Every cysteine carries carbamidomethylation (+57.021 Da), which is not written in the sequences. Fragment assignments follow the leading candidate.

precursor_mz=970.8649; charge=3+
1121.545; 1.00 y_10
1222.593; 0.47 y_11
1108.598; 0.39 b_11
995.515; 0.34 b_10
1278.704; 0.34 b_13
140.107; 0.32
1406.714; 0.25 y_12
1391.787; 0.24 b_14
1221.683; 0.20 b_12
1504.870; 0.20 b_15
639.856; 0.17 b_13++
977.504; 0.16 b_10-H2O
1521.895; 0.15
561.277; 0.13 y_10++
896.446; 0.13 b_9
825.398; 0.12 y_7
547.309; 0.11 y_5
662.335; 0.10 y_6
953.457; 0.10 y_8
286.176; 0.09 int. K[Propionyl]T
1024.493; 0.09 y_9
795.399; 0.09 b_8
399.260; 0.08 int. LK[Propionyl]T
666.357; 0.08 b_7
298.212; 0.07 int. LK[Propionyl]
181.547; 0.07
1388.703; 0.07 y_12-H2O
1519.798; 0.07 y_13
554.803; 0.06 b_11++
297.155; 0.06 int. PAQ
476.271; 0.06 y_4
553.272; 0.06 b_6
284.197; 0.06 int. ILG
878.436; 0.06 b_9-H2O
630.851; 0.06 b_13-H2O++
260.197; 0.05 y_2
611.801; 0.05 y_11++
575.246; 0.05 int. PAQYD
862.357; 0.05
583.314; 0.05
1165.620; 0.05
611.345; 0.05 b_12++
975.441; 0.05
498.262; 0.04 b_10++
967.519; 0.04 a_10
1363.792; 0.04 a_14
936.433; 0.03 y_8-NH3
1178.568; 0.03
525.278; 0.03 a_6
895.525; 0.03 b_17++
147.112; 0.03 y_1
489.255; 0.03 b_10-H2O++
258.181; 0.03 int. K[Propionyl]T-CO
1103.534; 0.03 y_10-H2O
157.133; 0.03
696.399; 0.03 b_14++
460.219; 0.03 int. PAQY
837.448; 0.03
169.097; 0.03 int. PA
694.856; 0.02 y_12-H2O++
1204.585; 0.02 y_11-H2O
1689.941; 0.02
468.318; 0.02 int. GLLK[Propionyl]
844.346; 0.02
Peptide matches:
#1 SALSGHLETVILGLLK[Propionyl]TPAQYDASELK [fairly confident]
Mods: propionylation on K16 | Chemical formula: C131H216N32O42 | Calculated monoisotopic mass: 2909.5750 Da | Mass error: -0.7 ppm | Cleavages seen: 20 of 26 | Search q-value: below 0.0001 | Precursor neutral mass: 2909.573 Da | Order not fixed by the main ion series: S1-H6, S24-E25

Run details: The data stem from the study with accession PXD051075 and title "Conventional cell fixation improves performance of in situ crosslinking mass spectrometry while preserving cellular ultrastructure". The study covers Escherichia coli and Homo sapiens. Experimental condition: strain: A549; material: cells; treatment: 4% formaldehyde fixation; dose: 1 mM labeling reagent; time: 30 min labeling; medium: Ham's F-12K with 10% FBS. Digest: trypsin. Fragment spectra were generated by HCD and measured on Orbitrap Eclipse.